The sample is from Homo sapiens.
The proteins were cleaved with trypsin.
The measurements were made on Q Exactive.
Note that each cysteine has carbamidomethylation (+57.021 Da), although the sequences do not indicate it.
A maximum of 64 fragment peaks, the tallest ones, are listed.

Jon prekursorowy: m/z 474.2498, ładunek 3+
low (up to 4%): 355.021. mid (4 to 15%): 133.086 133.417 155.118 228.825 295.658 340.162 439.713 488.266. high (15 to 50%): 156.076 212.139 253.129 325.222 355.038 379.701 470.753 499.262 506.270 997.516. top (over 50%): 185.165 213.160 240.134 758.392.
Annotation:
y1: 156.076
y2: 253.129
y3: 340.162
y5 2+: 295.658
y7: 758.392
y7 2+: 379.701
b2: 213.160
y9-H3PO4 2+: 470.753
y10-H3PO4: 997.516
y10-H3PO4 2+: 499.262
a2: 185.165
internal PAHLS: 506.270
Candidate: LVIGS(ph)LPAHLSPH
Assignment confidence: 0.99
Chemical formula: C62H102N17O19P | Mass error: +0.0 ppm | Explained intensity: 69% | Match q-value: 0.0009 | Source protein: E3 ubiquitin-protein ligase ZNRF2 (ZNRF2, Q8NHG8) | Protein's organism: Homo sapiens | Cleavage: one end was not made by the enzyme | Residues whose order the peaks leave open: L1-V2, I3-L6, P7-A8, H9-L10